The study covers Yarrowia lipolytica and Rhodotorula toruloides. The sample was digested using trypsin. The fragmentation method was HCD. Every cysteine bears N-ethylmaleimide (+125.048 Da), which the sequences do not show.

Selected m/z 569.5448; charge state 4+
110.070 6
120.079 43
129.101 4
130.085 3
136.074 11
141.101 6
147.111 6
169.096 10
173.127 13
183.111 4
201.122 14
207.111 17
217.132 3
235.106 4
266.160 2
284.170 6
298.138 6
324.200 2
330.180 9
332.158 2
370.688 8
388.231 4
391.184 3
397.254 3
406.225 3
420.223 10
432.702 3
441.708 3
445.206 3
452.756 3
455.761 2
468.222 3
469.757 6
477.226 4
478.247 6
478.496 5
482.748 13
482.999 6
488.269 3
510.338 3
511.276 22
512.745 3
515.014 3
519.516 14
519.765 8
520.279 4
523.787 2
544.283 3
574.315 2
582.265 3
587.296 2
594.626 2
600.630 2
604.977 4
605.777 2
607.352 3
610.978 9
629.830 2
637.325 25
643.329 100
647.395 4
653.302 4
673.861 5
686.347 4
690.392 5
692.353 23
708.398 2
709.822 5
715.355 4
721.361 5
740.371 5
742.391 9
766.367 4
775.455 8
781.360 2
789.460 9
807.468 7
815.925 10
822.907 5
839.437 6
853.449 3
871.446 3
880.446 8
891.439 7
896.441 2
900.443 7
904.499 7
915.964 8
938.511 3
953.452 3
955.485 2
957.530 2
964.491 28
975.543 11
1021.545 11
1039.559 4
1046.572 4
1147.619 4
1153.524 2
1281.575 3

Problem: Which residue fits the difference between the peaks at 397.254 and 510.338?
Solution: The gap amounts to 113.084; the matching residue is leucine or isoleucine (L/I) at residue mass 113.084.

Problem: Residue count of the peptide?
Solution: 21 residues.

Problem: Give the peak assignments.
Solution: 110.070 = H immonium | 120.079 = F immonium | 129.101 = y1-H2O | 130.085 = y1-NH3 | 141.101 = internal-PA-CO | 147.111 = y1 | 169.096 = internal-PA | 173.127 = a2 | 183.111 = b2-H2O | 201.122 = b2 | 207.111 = internal-SF-CO | 235.106 = internal-SF | 266.160 = y2-H2O | 284.170 = y2 | 298.138 = internal-PAE | 324.200 = y5^2 | 330.180 = b3-H2O | 332.158 = internal-SFP | 388.231 = y7^2 | 397.254 = y3 | 445.206 = internal-FPAE | 452.756 = y8^2 | 482.748 = y18^4 | 482.999 = y18^4 isotope | 488.269 = y9^2 | 510.338 = y4 | 519.516 = y19^4 | 519.765 = y19^4 isotope | 523.787 = y10^2 | 544.283 = y15^3 | 574.315 = y11^2 | 582.265 = internal-PAEFH | 587.296 = y16^3 | 610.978 = y17^3 | 629.830 = y12-NH3^2 | 643.329 = y18^3 | 647.395 = y5 | 653.302 = internal-PAEFHA | 673.861 = y13^2 | 692.353 = y19^3 | 721.361 = y20^3 | 742.391 = y14^2 | 775.455 = y7 | 815.925 = y15^2 | 871.446 = y16-H2O^2 | 880.446 = y16^2 | 904.499 = y8 | 915.964 = y17^2 | 955.485 = y18-H2O^2 | 957.530 = y9-H2O | 964.491 = y18^2 | 975.543 = y9 | 1046.572 = y10 | 1147.619 = y11

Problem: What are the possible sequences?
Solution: ISFPAEFHAQTAAEGAHILHK (secure, 99%)